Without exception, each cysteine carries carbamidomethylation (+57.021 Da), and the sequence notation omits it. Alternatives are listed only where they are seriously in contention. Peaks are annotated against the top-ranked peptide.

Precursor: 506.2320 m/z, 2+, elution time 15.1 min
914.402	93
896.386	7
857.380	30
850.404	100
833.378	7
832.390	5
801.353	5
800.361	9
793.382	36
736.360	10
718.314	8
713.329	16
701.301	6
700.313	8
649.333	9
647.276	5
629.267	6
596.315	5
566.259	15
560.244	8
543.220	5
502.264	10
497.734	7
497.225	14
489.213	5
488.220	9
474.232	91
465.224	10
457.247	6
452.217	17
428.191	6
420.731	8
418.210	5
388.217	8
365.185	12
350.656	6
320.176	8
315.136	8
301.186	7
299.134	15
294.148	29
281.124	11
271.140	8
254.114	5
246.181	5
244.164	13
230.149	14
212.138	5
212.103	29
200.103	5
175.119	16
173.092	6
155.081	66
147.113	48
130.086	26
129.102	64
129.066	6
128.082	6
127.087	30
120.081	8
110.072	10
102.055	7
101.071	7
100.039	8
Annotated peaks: [(120.08, "imm F"), (127.09, "a(2)"), (129.10, "y(1)-H2O"), (130.09, "y(1)-NH3"), (147.11, "y(1)"), (155.08, "b(2)"), (212.10, "b(3)"), (230.15, "y(2)-CH4SO"), (271.14, "a(4)"), (281.12, "b(4)-H2O"), (294.15, "y(2)"), (299.13, "b(4)"), (301.19, "y(3)-CH4SO"), (365.19, "y(3)"), (388.22, "y(4)-CH4SO"), (428.19, "b(5)-H2O"), (452.22, "y(4)"), (474.23, "precursor-CH4SO^2"), (497.23, "precursor-H2O^2"), (502.26, "y(5)-CH4SO"), (543.22, "b(6)-NH3"), (560.24, "b(6)"), (566.26, "y(5)"), (629.27, "b(7)-H2O"), (647.28, "b(7)"), (649.33, "y(6)-CH4SO"), (713.33, "y(6)"), (718.31, "b(8)"), (736.36, "y(7)-CH4SO"), (793.38, "y(8)-CH4SO"), (800.36, "y(7)"), (801.35, "b(9)-CH4SO"), (850.40, "y(9)-CH4SO"), (857.38, "y(8)"), (896.39, "y(9)-H2O"), (914.40, "y(9)")]
Proposed peptides:
  PGGSFNSAM(ox)K (0.99)
Modified residues: oxidation on M9 | Error: +0.3 ppm | Explained intensity: 81% | Backbone bonds with an ion: 9 of 9 | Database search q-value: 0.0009 | Protein's organism: Marchantia polymorpha | Precursor neutral mass: 1010.449 Da

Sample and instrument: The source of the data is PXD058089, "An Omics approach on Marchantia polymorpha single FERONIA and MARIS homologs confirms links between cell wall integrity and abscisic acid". Sampled organism(s): Marchantia polymorpha. Enzymatic digestion was performed using trypsin. Tandem mass spectra were obtained on Q Exactive Plus by means of HCD fragmentation.